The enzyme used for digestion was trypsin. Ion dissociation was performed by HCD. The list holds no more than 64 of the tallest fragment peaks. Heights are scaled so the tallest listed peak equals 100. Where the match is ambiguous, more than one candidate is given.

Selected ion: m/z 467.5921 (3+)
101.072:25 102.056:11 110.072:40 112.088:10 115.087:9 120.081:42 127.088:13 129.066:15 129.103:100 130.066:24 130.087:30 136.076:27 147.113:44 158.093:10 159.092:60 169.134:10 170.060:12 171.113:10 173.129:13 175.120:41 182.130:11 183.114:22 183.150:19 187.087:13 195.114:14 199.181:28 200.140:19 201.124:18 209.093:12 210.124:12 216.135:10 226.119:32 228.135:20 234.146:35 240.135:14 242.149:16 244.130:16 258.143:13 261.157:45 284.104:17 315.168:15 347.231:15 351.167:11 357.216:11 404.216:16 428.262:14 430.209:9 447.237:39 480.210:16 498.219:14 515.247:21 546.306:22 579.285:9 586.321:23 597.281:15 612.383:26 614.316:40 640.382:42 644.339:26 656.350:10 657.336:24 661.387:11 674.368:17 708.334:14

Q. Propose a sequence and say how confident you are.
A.
1. KEEQVIQVWNK: 99%

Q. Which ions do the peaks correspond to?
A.
y1-H2O 129.10
W immonium 159.09
y2 261.16
y1 147.11
b5 614.32
y3 447.24
y1-NH3 130.09
Q immonium 101.07
y5-NH3 657.34
a5 586.32
y4 546.31
b4 515.25
y5 674.37
y2-NH3 244.13
b4-NH3 498.22
b2-H2O 240.14
b2 258.14
E immonium 102.06
y3-NH3 430.21

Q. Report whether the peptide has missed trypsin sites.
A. 1, C-terminal to K1.

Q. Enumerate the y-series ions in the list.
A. y1, y2, y3, y4 and y5.

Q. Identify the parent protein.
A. Protein PRRC2C (PRRC2C, Q9Y520), residues 1701 to 1711.